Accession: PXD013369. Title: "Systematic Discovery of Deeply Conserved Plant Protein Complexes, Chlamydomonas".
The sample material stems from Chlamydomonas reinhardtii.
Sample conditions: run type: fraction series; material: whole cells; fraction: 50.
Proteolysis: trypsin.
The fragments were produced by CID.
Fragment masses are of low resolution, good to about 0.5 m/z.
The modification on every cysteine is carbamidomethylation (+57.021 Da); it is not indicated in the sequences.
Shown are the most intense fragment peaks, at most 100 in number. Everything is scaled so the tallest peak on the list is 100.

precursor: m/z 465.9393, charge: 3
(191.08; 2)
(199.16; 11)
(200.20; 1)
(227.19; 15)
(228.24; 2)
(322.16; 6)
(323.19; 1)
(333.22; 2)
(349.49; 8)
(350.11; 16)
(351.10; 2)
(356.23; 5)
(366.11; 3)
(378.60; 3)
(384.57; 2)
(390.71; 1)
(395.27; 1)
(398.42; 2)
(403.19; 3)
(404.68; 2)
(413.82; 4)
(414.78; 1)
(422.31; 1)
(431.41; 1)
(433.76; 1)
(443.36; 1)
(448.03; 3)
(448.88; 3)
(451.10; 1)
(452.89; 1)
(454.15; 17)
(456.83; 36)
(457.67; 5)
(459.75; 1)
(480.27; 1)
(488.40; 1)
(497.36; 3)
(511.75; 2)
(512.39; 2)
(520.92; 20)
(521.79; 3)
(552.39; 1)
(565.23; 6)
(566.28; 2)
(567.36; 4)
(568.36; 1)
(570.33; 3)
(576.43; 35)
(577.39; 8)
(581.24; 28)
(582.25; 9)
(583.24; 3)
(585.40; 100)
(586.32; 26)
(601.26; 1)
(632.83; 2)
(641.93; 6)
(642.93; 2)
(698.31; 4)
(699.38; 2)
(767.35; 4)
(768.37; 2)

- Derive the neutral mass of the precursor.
  Using (m/z − 1.00728) × 3, the mass is 1394.796 Da.

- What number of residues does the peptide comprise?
  Residue count: 12.

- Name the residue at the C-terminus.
  Arginine (R)

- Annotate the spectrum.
  y3 403.19, y6 698.31, y7 2+ 413.82, y9 2+ 520.92, y10 2+ 585.40, y11 2+ 641.93, b2 227.19, b3 356.23, b5 570.33, b7 2+ 398.42, b9 2+ 497.36, y10-H2O 2+ 576.43, a2 199.16, y6 2+ or b6 2+ 350.11, y6 iso1 699.38

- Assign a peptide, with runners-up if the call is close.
  LLETLKPPTPMR
Certainty: very strong
Could also be: none close

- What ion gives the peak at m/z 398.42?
  That's b7 2+ at m/z 398.42, in other words the first 7 residues (LLETLKP), charge 2+.

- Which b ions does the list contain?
  b2, b3, b5, b7 and b9.